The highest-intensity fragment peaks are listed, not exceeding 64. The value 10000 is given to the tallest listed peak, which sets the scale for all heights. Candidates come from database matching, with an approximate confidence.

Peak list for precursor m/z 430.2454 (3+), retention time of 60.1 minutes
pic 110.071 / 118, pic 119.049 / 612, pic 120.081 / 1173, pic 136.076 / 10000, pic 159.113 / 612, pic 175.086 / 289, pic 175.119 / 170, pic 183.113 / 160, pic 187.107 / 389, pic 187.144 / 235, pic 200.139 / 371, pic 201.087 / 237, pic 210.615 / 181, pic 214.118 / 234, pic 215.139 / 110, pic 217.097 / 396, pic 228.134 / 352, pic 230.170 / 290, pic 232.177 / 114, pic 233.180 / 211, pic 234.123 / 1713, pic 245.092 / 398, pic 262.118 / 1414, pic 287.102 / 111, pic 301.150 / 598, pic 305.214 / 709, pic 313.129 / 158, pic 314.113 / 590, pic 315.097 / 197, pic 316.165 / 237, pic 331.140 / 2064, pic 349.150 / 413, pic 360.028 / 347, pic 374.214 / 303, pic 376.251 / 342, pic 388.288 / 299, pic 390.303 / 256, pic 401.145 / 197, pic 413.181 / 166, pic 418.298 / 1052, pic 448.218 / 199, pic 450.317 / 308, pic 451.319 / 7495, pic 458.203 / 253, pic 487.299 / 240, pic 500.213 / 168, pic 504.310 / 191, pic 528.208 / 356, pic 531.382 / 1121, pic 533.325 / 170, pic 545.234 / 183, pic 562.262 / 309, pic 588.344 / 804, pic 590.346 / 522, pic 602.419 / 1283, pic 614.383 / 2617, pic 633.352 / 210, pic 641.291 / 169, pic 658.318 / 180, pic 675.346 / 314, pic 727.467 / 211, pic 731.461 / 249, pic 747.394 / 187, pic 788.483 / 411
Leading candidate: NFSVNLYK(tmtpro)
Estimated probability: 0.99
Modified residues: a TMTpro tag on K8; Formula: C54[13C]7H94N12[15N]2O16; Theoretical neutral mass: 1287.7148 Da; Error: -0.3 ppm; Backbone bonds with an ion: 6 of 7; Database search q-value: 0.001; Protein's organism: Rattus norvegicus; Order taken from the database: N1-F2
What each peak is: 120.081 -> immonium F; 136.076 -> immonium Y; 159.113 -> int SV-CO; 187.107 -> int SV; 200.139 -> int NL-CO; 214.118 -> int VN; 228.134 -> int NL; 234.123 -> a2; 245.092 -> b2-NH3; 262.118 -> b2; 301.150 -> int SVN; 305.214 -> tag ion; 331.140 -> b3-H2O; 349.150 -> b3; 448.218 -> b4; 451.319 -> y1; 545.234 -> b5-NH3; 562.262 -> b5; 614.383 -> y2; 658.318 -> b6-NH3; 675.346 -> b6; 727.467 -> y3

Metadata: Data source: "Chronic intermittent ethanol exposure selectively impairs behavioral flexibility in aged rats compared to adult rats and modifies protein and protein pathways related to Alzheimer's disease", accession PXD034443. The sample was obtained from Rattus norvegicus. The protein sample was treated with trypsin for digestion. The instrument in this experiment was Q Exactive HF.